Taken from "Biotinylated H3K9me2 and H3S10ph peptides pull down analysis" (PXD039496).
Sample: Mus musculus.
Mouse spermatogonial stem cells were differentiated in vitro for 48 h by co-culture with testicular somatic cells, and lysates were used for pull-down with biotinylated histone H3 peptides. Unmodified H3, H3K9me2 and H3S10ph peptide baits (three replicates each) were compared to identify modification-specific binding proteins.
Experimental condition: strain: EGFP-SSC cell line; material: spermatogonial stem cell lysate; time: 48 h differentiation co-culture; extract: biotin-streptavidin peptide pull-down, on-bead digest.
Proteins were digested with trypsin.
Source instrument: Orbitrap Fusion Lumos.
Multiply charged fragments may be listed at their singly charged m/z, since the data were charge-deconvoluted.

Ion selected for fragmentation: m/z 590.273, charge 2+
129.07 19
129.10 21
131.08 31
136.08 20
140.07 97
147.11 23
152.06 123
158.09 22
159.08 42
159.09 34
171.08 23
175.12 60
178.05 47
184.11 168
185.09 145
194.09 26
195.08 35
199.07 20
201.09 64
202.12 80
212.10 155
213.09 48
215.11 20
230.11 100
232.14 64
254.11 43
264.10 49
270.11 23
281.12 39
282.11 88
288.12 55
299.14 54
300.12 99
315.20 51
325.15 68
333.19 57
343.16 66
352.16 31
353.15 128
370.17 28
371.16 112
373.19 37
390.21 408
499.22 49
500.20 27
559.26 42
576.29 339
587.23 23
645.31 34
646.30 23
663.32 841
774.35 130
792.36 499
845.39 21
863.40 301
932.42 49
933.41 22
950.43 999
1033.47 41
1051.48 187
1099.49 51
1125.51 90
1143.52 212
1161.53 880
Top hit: QTSAESWGTGR
Estimated confidence: 99%
Cleavages seen: 10 of 10 | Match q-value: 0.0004 | Observed mass: 1178.531 Da | Termini: one end was not made by the enzyme
Identified fragments: 131.08 is internal SA-CO, 158.09 is y1-NH3, 159.08 is internal SA, 159.09 is Imm-W, 175.12 is y1, 201.09 is internal AE, 202.12 is a2, 212.10 is b2-H2O, 213.09 is b2-NH3, 215.11 is y2-NH3, 230.11 is b2, 232.14 is y2, 270.11 is internal SAE-H2O, 288.12 is internal SAE, 299.14 is b3-H2O, 300.12 is b3-NH3, 333.19 is y3, 370.17 is b4-H2O, 371.16 is b4-NH3, 373.19 is y4-NH3, 390.21 is y4, 499.22 is b5-H2O, 500.20 is b5-NH3, 559.26 is y5-NH3, 576.29 is y5, 587.23 is b6-NH3, 645.31 is y6-H2O, 646.30 is y6-NH3, 663.32 is y6, 774.35 is y7-H2O, 792.36 is y7, 845.39 is y8-H2O, 863.40 is y8, 932.42 is y9-H2O, 933.41 is y9-NH3, 950.43 is y9, 1033.47 is y10-H2O, 1051.48 is y10